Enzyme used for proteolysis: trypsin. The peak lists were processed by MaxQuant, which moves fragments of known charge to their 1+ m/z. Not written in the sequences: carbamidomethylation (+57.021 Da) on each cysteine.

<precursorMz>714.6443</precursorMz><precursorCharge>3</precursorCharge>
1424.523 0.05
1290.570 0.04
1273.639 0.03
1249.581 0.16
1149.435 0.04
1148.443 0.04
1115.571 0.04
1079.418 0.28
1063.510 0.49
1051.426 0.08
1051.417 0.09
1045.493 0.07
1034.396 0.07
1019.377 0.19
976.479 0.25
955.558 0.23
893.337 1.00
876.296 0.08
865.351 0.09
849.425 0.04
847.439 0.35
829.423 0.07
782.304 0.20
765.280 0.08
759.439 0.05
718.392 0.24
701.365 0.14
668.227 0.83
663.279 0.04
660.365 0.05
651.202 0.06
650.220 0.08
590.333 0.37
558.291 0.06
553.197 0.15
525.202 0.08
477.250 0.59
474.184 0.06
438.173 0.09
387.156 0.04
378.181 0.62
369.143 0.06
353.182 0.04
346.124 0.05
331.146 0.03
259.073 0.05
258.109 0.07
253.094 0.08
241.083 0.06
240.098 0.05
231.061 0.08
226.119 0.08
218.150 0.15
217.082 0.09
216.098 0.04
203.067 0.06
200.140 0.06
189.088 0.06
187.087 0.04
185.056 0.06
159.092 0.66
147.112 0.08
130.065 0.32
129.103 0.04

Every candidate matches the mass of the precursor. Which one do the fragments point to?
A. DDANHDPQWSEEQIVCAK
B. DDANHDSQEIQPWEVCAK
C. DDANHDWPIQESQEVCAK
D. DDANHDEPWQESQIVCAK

A fits best. Matched b and y ion counts: 17 for A, 7 for B, 7 for C and 10 for D.

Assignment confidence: very strong
Matched peaks: 129.103 (y1-18), 147.112 (y1), 159.092 (immonium W), 189.088 (SE-28 internal), 200.140 (y2-18), 203.067 (a2), 217.082 (SE internal), 218.150 (y2), 226.119 (PQ internal), 231.061 (b2), 240.098 (EQ-18 internal), 253.094 (HD internal), 258.109 (EQ internal), 331.146 (VCA internal), 346.124 (SEE internal), 378.181 (y3), 438.173 (DANH internal), 474.184 (SEEQ internal), 477.250 (y4), 525.202 (a5), 553.197 (b5), 590.333 (y5), 650.220 (b6-18), 651.202 (b6-17), 668.227 (b6), 701.365 (y6-17), 718.392 (y6), 765.280 (b7), 829.423 (y7-18), 847.439 (y7), 893.337 (b8), 976.479 (y8), 1045.493 (y9-18), 1051.426 (a9), 1063.510 (y9), 1079.418 (b9), 1148.443 (b10-18), 1249.581 (y10), 1424.523 (b12)